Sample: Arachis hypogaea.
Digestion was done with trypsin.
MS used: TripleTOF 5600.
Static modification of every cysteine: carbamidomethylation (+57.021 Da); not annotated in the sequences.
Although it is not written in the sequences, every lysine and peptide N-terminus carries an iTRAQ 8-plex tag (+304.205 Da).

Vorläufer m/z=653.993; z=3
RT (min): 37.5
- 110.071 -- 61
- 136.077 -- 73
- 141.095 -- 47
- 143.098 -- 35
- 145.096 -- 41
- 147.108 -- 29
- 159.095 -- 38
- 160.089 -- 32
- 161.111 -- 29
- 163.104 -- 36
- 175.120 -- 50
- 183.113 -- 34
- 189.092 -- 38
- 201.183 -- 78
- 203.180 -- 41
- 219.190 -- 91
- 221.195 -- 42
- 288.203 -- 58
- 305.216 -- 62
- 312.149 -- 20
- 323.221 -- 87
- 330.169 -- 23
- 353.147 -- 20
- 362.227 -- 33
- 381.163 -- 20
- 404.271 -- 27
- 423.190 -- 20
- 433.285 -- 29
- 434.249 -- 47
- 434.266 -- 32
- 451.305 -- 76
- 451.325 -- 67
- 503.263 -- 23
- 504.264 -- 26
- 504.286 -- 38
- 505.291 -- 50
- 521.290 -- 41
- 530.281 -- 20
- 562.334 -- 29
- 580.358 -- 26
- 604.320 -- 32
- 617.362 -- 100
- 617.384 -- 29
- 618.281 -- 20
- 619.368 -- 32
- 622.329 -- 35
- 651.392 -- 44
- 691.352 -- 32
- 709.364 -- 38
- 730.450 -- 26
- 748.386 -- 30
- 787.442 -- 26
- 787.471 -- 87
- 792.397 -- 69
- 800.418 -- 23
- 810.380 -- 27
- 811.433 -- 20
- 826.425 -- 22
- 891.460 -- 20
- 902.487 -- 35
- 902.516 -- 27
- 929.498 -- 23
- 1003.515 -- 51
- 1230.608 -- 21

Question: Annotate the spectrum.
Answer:
  175.120 y1+
  288.203 y2+
  305.216 intact tag
  330.169 int. ISE
  434.249 b1+
  503.263 b2-H2O+
  504.286 y4+
  521.290 b2+
  604.320 b3-H2O+
  617.362 y5+
  622.329 b3+
  691.352 b4-H2O+
  709.364 b4+
  730.450 y6+
  787.471 y7+
  792.397 b5-H2O+
  902.487 y8+
  1003.515 y9+
  1230.608 b9+

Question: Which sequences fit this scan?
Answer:
#1 ESTSTFTDGIISEIR (0.99)

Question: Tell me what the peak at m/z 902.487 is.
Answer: The ion y8+ gives the peak at m/z 902.487; it corresponds to the last 8 residues (DGIISEIR), charge 1+.

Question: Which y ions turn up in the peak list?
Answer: y1, y2, y4, y5, y6, y7, y8 and y9.